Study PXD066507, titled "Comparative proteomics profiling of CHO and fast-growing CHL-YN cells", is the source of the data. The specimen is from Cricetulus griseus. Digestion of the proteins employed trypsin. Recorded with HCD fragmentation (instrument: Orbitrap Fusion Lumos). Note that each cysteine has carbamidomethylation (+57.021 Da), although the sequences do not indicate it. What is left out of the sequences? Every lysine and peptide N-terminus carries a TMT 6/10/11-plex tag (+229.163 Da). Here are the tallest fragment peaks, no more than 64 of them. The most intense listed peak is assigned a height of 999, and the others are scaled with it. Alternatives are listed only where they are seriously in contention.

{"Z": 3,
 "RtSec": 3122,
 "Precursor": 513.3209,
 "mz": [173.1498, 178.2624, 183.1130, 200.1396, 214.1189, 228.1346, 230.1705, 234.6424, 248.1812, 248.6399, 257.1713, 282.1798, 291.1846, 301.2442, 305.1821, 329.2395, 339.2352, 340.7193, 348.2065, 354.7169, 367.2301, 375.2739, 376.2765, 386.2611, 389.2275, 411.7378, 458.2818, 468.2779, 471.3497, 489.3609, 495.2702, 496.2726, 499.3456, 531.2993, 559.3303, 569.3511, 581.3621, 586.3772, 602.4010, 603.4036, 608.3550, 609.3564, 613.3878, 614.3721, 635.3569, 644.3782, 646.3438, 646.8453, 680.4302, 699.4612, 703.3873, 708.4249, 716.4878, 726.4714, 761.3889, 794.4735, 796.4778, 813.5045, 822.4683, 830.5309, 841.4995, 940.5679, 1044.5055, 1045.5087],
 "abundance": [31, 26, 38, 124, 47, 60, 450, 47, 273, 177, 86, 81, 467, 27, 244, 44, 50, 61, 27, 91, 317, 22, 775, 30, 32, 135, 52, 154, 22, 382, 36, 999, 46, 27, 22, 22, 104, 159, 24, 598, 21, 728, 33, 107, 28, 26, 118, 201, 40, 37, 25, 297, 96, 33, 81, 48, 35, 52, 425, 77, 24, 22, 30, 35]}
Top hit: HEIVNINLK (confident, 99%)
PTMs: only the fixed ones
Chemical formula: C64[13C]8H122N16[15N]2O18
Monoisotopic mass: 1536.9394 Da
Backbone bonds with an ion: 8 of 8
Order not shown by the fragments: none
Ion assignments: [(376.28, "y1+"), (489.36, "y2+"), (603.40, "y3+"), (716.49, "y4+"), (830.53, "y5+"), (367.23, "b1+"), (496.27, "b2+"), (248.64, "b2++"), (609.36, "b3+"), (305.18, "b3++"), (708.42, "b4+"), (354.72, "b4++"), (822.47, "b5+"), (411.74, "b5++"), (468.28, "b6++"), (471.35, "y2-H2O+"), (699.46, "y4-NH3+"), (813.50, "y5-NH3+"), (339.24, "a1+"), (581.36, "a3+"), (680.43, "a4+"), (794.47, "a5+"), (200.14, "int. NI-CO"), (214.12, "int. VN"), (228.13, "int. NI"), (230.17, "cleaved tag")]